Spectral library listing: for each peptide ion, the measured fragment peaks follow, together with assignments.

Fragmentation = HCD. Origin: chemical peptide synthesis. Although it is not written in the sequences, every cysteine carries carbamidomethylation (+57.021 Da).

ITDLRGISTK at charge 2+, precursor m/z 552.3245
mz[129.102]=475 "y1-H2O"
mz[130.086]=267 "y1-NH3"
mz[147.113]=568 "y1"
mz[158.092]=416
mz[186.087]=320
mz[187.144]=370 "a2"
mz[215.139]=229 "b2"
mz[226.155]=200
mz[248.160]=303 "y2"
mz[269.125]=93
mz[330.167]=91 "b3"
mz[335.193]=297 "y3"
mz[365.236]=111
mz[372.260]=510
mz[387.745]=1000 "y7^2"
mz[445.258]=164 "y8^2"
mz[495.783]=742 "y9^2"
mz[505.300]=94 "y5"
mz[534.314]=144
mz[543.319]=511 "precursor-H2O^2"
mz[599.352]=98 "b5"
mz[628.378]=92
mz[729.465]=355
mz[741.461]=150 "a7"
mz[769.456]=306 "b7"
mz[774.484]=355 "y7"
mz[816.497]=283
mz[838.478]=96 "b8-H2O"
mz[856.490]=316 "b8"
mz[872.489]=98 "y8-NH3"
mz[889.511]=630 "y8"
mz[913.514]=99
mz[917.547]=351
mz[929.542]=171 "a9"
mz[939.528]=133 "b9-H2O"
mz[957.538]=320 "b9"
mz[972.548]=110 "y9-H2O"
mz[973.541]=111 "y9-NH3"
mz[975.547]=139
mz[990.559]=741 "y9"
How sure: confident, 99%

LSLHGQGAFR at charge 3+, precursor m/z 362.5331
mz[110.072]=145 "imm H"
mz[120.081]=13 "imm F"
mz[138.067]=13
mz[155.118]=11
mz[166.062]=20
mz[173.129]=169 "a2"
mz[175.119]=41 "y1"
mz[195.088]=27 "HG internal"
mz[201.124]=57 "b2"
mz[223.156]=16 "LH-CO internal"
mz[234.124]=21
mz[251.151]=70 "LH internal"
mz[263.161]=13
mz[305.162]=12 "y2-NH3"
mz[320.172]=70
mz[322.188]=41 "y2"
mz[336.186]=25
mz[338.183]=125 "b7-H2O^2"
mz[377.692]=18
mz[378.184]=61 "y7-NH3^2"
mz[386.697]=1000 "y7^2"
mz[391.703]=28
mz[393.225]=18 "y3"
mz[395.204]=19 "SLHG internal"
mz[412.231]=11
mz[425.721]=68
mz[443.239]=138 "y8^2"
mz[450.247]=100 "y4"
mz[460.231]=35
mz[469.237]=13
mz[475.243]=17
mz[477.750]=43 "y9-H2O^2"
mz[478.245]=62 "y9-NH3^2"
mz[486.755]=621 "y9^2"
mz[491.747]=30
mz[523.264]=15
mz[578.306]=37 "y5"
mz[618.301]=20 "y6-NH3"
mz[635.328]=277 "y6"
mz[772.387]=54 "y7"
How sure: confident, 99%